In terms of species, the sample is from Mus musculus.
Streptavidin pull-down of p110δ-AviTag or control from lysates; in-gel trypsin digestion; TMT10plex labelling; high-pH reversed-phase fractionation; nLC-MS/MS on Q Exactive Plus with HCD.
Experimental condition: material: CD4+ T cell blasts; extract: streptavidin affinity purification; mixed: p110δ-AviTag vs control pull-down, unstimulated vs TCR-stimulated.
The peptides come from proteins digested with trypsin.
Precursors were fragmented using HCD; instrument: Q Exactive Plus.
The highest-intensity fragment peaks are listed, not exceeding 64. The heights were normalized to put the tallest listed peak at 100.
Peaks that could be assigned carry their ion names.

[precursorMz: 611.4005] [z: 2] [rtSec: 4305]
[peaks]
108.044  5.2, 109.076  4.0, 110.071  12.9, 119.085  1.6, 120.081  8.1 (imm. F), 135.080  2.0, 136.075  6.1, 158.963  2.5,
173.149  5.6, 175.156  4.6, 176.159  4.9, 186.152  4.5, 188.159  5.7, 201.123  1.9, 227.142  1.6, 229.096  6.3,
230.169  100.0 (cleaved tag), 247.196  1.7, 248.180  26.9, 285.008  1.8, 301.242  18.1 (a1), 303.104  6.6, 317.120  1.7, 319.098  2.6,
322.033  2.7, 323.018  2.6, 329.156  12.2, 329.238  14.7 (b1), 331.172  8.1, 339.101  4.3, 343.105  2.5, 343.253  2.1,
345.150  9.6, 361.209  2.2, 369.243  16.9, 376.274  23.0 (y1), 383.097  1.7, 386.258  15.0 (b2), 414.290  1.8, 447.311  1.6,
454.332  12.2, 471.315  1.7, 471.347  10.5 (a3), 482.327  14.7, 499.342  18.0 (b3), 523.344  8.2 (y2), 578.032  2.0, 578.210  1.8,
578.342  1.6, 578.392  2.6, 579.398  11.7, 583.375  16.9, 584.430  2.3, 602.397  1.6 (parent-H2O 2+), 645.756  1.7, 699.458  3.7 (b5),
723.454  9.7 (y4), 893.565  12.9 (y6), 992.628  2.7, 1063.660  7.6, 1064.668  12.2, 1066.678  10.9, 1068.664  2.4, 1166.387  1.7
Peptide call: (tmt)-VGLLSFK(tmt)
Certainty: 90%
Mods: a TMT 6/10/11-plex tag on the N-terminus and a TMT 6/10/11-plex tag on K7
Calculated monoisotopic mass: 1220.7898 Da
Mass error: -2.8 ppm
Protein: WD repeat-containing protein 44 (Wdr44, Q6NVE8)
Position in protein: 31-37
Organism: Mus musculus
Measured neutral mass: 1220.786 Da
Stretches of unproven order: L4-S5